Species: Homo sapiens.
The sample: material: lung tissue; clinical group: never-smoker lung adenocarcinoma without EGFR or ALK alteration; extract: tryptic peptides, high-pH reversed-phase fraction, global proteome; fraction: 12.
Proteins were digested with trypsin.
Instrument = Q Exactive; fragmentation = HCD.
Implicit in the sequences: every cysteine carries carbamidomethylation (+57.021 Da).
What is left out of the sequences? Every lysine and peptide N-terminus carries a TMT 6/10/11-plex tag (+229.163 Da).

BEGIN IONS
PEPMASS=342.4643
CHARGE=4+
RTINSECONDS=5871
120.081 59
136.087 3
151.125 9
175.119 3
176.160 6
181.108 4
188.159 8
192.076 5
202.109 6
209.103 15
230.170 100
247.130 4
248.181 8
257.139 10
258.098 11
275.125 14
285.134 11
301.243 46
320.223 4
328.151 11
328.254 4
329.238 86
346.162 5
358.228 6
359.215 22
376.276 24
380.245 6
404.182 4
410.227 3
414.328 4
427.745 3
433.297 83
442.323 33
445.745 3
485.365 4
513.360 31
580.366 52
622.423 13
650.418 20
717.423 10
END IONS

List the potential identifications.
VLAHHFGK
Conf.: near certain, 99%

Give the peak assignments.
120.081 imm F; 181.108 int AH-28; 209.103 int AH; 230.170 intact tag; 247.130 int HH-28; 257.139 int HF-28; 275.125 int HH; 285.134 int HF; 301.243 a1; 329.238 b1; 346.162 int AHH; 359.215 y4^2; 376.276 y1; 414.328 a2; 427.745 y5^2; 433.297 y2; 442.323 b2; 485.365 a3; 513.360 b3; 580.366 y3; 622.423 a4; 650.418 b4; 717.423 y4

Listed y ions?
y1, y2, y3, y4 and y5.

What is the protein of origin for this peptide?
Hemoglobin subunit beta (HBB, P68871), residues 114 to 121.